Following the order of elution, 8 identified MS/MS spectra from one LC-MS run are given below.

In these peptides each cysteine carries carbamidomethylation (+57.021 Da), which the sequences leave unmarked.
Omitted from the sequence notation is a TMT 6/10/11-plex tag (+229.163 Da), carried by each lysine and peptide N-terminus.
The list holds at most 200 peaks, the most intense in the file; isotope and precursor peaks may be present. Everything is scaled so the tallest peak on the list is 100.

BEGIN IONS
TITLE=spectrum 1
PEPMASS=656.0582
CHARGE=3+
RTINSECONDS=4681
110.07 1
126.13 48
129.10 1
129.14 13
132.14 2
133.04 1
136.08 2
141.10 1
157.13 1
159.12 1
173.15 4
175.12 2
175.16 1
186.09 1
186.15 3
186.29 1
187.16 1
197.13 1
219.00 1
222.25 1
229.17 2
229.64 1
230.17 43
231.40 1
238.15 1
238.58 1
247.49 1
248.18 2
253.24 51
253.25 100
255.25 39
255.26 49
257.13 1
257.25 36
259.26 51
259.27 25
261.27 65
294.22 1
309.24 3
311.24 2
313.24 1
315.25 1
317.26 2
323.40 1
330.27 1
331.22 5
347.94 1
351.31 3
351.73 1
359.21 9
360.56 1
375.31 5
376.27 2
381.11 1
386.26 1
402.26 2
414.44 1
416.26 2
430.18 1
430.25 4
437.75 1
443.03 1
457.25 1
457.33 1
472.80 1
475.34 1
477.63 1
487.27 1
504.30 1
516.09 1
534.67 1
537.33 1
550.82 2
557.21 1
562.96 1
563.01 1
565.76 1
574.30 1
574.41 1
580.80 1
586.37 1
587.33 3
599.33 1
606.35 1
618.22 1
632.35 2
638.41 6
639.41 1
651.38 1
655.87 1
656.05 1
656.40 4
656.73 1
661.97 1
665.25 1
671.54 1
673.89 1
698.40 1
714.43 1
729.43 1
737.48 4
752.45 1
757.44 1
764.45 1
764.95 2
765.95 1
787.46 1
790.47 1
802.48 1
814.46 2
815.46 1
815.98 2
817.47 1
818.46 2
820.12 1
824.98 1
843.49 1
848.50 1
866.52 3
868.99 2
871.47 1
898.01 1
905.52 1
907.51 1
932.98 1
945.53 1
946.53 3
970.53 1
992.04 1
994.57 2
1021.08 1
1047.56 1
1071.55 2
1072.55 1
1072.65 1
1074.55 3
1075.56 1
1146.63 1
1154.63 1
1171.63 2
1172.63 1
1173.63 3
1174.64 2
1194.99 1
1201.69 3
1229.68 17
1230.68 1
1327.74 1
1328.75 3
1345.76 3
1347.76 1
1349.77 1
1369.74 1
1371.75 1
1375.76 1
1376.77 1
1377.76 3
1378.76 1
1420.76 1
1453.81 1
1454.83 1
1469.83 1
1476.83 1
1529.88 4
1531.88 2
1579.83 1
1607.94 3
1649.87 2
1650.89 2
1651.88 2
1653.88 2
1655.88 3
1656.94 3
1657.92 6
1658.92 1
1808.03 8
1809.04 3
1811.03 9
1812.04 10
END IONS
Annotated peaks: {"126.13": "reporter ion", "230.17": "whole tag", "1229.68": "b7+", "129.14": "reporter ion", "359.21": "b1+", "638.41": "y3+", "331.22": "a1+", "430.25": "b2+", "737.48": "y4+", "1328.75": "b8+", "1201.69": "a7+", "866.52": "y5+", "1607.94": "y10+", "136.08": "immonium Y", "402.26": "a2+", "550.82": "b6++", "994.57": "y6+", "656.05": "precursor+++", "487.27": "b3+", "848.50": "y5-H2O+", "606.35": "b7-H2O++", "1230.68": "b7+ M+1", "639.41": "y3+ M+1"}
Possible peptides:
  EAGQKQEVKVY: 90%
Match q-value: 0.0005
Source protein: Small ribosomal subunit protein uS5 (MGAL_10B072750, A0A8B6HN22)
Protein positions: 324-334

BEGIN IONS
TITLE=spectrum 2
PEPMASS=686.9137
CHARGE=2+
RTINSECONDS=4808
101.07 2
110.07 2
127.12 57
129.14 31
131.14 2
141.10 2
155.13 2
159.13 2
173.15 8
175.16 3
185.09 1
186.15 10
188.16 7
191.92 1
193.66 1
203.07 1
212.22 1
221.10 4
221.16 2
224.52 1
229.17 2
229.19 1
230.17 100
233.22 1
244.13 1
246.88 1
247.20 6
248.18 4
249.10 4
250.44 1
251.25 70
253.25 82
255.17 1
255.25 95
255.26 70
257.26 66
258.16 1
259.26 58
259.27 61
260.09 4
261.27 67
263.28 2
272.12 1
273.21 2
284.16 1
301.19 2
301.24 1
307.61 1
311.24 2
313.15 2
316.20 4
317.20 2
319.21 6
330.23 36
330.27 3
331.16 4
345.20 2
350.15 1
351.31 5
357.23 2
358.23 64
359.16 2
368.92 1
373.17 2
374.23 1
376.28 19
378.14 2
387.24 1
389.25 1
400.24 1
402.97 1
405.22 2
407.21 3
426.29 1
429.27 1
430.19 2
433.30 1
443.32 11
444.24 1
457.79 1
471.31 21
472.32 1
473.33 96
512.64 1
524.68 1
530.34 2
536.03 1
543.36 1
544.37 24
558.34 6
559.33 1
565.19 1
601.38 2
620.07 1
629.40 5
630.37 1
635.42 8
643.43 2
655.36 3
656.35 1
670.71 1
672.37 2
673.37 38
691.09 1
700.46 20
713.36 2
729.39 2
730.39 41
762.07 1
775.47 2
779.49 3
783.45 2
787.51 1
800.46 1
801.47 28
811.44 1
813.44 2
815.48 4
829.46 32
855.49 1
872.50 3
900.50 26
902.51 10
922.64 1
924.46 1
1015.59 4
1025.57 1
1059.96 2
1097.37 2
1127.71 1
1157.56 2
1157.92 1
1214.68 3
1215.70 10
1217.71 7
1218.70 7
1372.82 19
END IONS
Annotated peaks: {"230.17": "whole tag", "473.33": "y2+", "127.12": "reporter ion", "730.39": "b6+", "673.37": "b5+", "129.14": "reporter ion", "900.50": "b8+", "700.46": "y5+", "1372.82": "precursor+", "376.28": "y1+", "558.34": "b4+", "815.48": "y6+", "872.50": "a8+", "655.36": "b5-H2O+", "643.43": "y4+", "131.14": "reporter ion"}
Possible peptides:
  SAGLDGIGPK: 98%
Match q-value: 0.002

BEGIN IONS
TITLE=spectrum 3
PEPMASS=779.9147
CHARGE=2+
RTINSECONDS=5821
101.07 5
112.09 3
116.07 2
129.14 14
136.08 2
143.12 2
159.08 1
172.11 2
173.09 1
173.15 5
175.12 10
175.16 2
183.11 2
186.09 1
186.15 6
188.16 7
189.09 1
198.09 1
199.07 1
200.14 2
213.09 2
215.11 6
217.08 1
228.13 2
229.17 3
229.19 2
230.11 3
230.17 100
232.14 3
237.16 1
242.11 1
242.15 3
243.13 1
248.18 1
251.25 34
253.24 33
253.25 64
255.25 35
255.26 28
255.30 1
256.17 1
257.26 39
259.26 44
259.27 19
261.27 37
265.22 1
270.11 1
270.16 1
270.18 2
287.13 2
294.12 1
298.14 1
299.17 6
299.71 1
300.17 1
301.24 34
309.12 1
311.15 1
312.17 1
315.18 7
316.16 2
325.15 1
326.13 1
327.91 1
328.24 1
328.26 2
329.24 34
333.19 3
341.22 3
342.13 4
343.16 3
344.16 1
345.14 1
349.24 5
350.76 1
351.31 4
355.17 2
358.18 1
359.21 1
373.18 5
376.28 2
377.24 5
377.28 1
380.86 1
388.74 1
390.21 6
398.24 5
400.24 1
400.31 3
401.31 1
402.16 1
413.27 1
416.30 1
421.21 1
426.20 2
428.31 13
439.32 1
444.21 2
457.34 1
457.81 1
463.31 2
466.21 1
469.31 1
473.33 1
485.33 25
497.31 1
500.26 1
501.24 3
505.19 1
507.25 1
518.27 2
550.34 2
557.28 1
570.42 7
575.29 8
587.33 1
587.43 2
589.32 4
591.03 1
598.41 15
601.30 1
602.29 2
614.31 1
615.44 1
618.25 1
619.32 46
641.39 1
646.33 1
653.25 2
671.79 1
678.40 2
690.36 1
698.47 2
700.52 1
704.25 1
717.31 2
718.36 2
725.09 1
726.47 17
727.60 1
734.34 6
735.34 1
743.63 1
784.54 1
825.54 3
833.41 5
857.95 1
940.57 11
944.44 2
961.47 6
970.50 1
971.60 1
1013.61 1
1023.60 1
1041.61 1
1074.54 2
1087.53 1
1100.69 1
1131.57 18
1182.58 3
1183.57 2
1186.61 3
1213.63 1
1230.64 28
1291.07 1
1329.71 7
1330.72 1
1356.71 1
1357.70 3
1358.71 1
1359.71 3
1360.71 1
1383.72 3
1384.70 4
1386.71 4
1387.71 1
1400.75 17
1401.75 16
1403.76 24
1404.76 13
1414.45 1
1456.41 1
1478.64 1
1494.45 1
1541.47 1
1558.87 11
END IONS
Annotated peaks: {"230.17": "whole tag", "129.14": "reporter ion", "101.07": "immonium Q", "377.24": "b1+", "349.24": "a1+", "589.32": "b3+", "1182.58": "y8+", "376.28": "y1+", "463.31": "y2+", "678.40": "y4+", "136.08": "immonium Y", "550.34": "y3+", "718.36": "b4+", "970.50": "y6+", "377.28": "y1+ M+1"}
Possible peptides:
  FPDEYQSSK: 90%
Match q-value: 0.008
Source protein: Signal peptidase complex subunit 3 (MGAL_10B076934, A0A8B6FDM2)
Protein positions: 170-178
Probably mixed in: VVGIQVDTQGTGR (2+), giving y1+ 175.12, y2+ 232.14, y3+ 333.19, y4+ 390.21, b2+ 428.31, b3+ 485.33, y5+ 518.27, b4+ 598.41, y6+ 619.32, b5+ 726.47, y7+ 734.34, b6+ 825.54, y8+ 833.41, b7+ 940.57, y9+ 961.47, y11+ 1131.57, y12+ 1230.64

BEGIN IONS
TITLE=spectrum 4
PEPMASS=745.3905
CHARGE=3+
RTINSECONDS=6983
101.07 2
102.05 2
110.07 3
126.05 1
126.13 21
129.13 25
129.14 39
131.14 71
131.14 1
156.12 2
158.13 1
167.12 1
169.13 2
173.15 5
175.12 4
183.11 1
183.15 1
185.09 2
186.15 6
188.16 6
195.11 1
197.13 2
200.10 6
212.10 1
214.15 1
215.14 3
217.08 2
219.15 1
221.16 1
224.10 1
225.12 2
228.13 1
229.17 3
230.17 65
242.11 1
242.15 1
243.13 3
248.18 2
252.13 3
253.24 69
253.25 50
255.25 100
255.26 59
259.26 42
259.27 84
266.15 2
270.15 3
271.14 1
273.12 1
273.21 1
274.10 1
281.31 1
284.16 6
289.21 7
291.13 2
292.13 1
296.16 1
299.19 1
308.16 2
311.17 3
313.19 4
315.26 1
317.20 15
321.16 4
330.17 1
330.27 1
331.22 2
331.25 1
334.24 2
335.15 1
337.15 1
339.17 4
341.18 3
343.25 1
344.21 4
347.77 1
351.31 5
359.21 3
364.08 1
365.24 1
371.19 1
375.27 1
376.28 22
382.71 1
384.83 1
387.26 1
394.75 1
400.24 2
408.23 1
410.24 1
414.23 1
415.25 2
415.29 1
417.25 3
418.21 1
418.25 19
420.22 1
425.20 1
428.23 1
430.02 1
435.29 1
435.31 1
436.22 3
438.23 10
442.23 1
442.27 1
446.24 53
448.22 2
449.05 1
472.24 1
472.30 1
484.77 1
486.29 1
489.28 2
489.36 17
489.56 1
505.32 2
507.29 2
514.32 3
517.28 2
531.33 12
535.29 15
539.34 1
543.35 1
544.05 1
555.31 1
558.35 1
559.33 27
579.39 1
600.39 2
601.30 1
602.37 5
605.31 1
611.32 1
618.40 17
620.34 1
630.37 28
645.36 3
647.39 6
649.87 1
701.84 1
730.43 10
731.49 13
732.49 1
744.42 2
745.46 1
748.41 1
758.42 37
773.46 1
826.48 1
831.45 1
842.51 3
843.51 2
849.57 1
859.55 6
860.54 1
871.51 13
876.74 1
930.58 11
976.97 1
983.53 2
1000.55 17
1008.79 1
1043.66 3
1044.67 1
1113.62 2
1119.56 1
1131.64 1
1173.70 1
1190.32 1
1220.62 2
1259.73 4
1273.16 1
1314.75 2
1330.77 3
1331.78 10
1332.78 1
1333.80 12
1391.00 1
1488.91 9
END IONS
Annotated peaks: {"131.14": "reporter ion", "230.17": "whole tag", "129.14": "reporter ion", "129.13": "reporter ion", "376.28": "y1+", "126.13": "reporter ion", "1000.55": "b7+", "344.21": "b1+", "514.32": "b3+", "645.36": "b4+", "415.25": "b2+", "101.07": "immonium Q", "102.05": "immonium E", "505.32": "y2+", "748.41": "y4+", "131.14": "reporter ion", "620.34": "y3+", "387.26": "a2+"}
Possible peptides:
  NAVMNQLEPIM[Oxidation]QDEK: 90%
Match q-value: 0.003
Source protein: VWFD domain-containing protein (MGAL_10B075027, A0A8B6DL53)
Protein positions: 886-900
Probably mixed in: SEIAQIELK (2+), giving b2+ 446.24, y2+ 489.36, b3+ 559.33, y3+ 618.40, b4+ 630.37, y4+ 731.49, b5+ 758.42, y5+ 859.55, b6+ 871.51, y6+ 930.58

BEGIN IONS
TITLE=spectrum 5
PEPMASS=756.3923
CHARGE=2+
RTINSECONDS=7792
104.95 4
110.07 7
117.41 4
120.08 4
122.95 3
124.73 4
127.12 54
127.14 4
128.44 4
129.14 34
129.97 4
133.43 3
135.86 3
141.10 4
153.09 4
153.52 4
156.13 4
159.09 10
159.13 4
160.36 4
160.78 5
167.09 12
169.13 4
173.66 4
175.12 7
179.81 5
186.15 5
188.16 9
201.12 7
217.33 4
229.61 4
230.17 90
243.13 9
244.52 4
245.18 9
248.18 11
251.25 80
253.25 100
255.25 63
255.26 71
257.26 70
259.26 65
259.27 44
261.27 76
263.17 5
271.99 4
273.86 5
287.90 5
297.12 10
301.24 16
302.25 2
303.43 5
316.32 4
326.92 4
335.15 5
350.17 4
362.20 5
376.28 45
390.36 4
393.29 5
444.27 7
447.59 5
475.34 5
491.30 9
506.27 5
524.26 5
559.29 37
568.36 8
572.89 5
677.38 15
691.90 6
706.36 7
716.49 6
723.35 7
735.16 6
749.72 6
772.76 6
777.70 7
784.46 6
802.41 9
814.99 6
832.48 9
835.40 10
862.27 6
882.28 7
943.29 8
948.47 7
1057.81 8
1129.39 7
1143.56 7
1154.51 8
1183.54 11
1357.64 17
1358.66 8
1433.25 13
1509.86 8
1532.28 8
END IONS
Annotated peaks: {"230.17": "whole tag", "127.12": "reporter ion", "376.28": "y1+", "559.29": "b3+", "129.14": "reporter ion", "301.24": "a1+", "677.38": "y3+", "1183.54": "y7+", "159.09": "immonium W", "835.40": "b5+", "491.30": "y2+", "444.27": "b2+", "706.36": "b4+", "127.14": "reporter ion", "120.08": "immonium F", "302.25": "a1+ M+1"}
Possible peptides:
  VDDFEWDK: 90%
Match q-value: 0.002

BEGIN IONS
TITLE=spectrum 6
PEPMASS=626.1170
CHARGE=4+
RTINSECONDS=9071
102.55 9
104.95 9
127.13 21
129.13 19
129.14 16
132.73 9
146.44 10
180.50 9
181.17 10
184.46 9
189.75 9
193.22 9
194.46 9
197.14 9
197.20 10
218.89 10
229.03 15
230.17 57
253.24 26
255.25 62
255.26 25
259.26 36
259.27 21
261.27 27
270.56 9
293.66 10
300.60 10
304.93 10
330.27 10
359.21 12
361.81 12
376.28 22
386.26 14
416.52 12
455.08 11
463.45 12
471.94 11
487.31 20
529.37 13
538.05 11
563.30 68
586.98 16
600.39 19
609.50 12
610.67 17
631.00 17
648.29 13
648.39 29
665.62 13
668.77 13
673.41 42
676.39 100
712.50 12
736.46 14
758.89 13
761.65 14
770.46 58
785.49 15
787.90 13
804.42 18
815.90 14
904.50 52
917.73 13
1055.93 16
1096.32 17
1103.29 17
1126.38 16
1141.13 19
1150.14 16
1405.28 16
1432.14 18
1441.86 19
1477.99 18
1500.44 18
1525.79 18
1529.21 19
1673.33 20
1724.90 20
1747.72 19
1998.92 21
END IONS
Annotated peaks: {"676.39": "b4+", "563.30": "b3+", "770.46": "y5+", "230.17": "whole tag", "904.50": "b6+", "673.41": "y4+", "648.39": "a4+", "376.28": "y1+", "127.13": "reporter ion", "487.31": "y2-H2O+", "600.39": "int(IEK)", "129.13": "reporter ion", "129.14": "reporter ion", "359.21": "b1+"}
Possible peptides:
  EFGLIDEVIEKPPAEK: 90%
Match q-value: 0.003
Source protein: ATP-dependent Clp protease proteolytic subunit (MGAL_10B021357, A0A8B6D587)
Protein positions: 212-227

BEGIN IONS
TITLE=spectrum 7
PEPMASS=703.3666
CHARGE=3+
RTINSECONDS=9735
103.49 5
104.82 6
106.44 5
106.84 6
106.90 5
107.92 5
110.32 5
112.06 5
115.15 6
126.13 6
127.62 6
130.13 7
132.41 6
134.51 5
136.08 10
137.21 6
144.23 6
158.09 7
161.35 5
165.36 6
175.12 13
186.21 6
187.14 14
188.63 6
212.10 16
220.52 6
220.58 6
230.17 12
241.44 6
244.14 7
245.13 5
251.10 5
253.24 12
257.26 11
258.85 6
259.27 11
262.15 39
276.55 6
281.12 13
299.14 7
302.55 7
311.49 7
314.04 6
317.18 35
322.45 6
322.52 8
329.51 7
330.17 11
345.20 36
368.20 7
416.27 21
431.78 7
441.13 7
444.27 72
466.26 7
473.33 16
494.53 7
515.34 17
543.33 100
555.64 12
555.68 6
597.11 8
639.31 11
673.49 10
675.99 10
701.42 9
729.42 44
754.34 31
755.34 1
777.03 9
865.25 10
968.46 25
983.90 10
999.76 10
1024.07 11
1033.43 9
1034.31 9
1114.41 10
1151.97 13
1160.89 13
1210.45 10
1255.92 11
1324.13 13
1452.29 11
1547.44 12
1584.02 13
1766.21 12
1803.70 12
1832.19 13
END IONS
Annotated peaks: {"543.33": "b3+", "444.27": "b2+", "729.42": "b4+", "262.15": "y2+", "345.20": "b1+", "754.34": "y6+", "416.27": "a2+", "515.34": "a3+", "212.10": "int(PN)", "281.12": "int(PNS-H2O)", "175.12": "y1+", "230.17": "whole tag", "639.31": "y5+", "330.17": "int(TID)", "136.08": "immonium Y", "701.42": "a4+", "299.14": "int(PNS)", "130.13": "reporter ion", "244.14": "y2-H2O+", "158.09": "y1-NH3+", "126.13": "reporter ion", "245.13": "y2-NH3+", "755.34": "y6+ M+1"}
Possible peptides:
  DVVWPNSITIDYVDSR: 99%
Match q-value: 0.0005

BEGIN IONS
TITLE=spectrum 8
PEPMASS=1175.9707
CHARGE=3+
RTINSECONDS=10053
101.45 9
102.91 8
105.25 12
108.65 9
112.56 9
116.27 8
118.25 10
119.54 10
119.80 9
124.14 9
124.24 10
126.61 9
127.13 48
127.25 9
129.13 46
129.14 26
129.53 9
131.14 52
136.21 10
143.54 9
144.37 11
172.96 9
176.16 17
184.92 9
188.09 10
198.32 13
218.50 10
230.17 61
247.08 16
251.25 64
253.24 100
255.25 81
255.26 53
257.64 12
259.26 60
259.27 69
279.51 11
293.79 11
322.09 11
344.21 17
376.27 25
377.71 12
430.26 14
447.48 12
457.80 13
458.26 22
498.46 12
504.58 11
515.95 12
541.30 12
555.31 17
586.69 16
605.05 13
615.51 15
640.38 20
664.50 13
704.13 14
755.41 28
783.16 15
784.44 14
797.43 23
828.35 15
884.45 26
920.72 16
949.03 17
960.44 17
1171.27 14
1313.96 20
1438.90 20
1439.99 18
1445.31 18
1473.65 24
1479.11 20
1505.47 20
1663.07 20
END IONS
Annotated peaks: {"230.17": "whole tag", "131.14": "reporter ion", "127.13": "reporter ion", "129.13": "reporter ion", "755.41": "y4+", "129.14": "reporter ion", "884.45": "y5+", "376.27": "y1+", "797.43": "b5+", "458.26": "b2+", "640.38": "y3+", "555.31": "b3+", "344.21": "b1+", "430.26": "a2+"}
Possible peptides:
  NNPIEKDSPLLTDQYLQTIEDTYK: 90%
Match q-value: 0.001
Source protein: NADH dehydrogenase (Ubiquinone) 1 alpha subcomplex subunit 10 (MGAL_10B001464, A0A8B6EMD6)
Protein positions: 249-272

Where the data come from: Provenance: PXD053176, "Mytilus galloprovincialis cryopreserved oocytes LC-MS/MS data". Origin (species): Mytilus galloprovincialis. The sample: material: oocytes; multiplexed conditions: seawater control, DMSO 1.5 M, ethylene glycol 1.5 M, each cryoprotectant with flash freezing or monitored slow freezing; fraction: 4. The protease here was trypsin. These spectra were measured on LTQ Orbitrap Elite.